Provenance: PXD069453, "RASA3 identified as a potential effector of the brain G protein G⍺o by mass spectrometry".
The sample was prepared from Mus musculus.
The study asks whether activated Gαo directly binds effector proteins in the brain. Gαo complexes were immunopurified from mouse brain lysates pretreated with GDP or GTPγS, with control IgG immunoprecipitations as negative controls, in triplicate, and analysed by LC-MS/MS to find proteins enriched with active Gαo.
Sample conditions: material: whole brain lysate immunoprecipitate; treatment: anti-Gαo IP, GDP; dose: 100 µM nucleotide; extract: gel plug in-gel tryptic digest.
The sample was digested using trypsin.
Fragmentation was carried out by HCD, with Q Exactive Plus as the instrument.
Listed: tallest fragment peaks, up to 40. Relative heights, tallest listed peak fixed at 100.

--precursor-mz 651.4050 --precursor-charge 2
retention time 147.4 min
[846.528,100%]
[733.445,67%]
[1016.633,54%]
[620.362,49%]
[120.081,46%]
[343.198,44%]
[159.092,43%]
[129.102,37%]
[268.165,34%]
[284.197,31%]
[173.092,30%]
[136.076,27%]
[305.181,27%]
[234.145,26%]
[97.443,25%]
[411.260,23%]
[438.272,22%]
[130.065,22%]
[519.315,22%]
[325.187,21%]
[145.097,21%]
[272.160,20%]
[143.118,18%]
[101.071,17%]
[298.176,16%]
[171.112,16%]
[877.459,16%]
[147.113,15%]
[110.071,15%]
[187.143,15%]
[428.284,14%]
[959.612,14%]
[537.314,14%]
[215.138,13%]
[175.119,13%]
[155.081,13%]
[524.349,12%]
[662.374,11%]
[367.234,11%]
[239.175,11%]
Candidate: ATIGILITTIASK
Probability: 0.99
PTMs: none
Molecular formula: C59H108N14O18
Calculated mass: 1300.7966 Da
Error: -0.9 ppm
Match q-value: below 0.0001
Protein match: Transportin-2 (Tnpo2, Q99LG2)
Residues: 106-118
Taxon: Mus musculus
Order taken from the database: A1-T2, T9-I10
Fragment assignments:
ion	m/z
y1	147.113
y2	234.145
y3	305.181
y5	519.315
y6	620.362
y7	733.445
y8	846.528
y9	959.612
y10	1016.633
b2	173.092
b4	343.198
y1-18	129.102
b2-18	155.081
b3-18	268.165
b4-18	325.187
b5-18	438.272
a2	145.097
internal-IG-28	143.118
internal-IG	171.112
internal-TI-28	187.143
internal-TI	215.138
internal-TIG	272.160
internal-IGI	284.197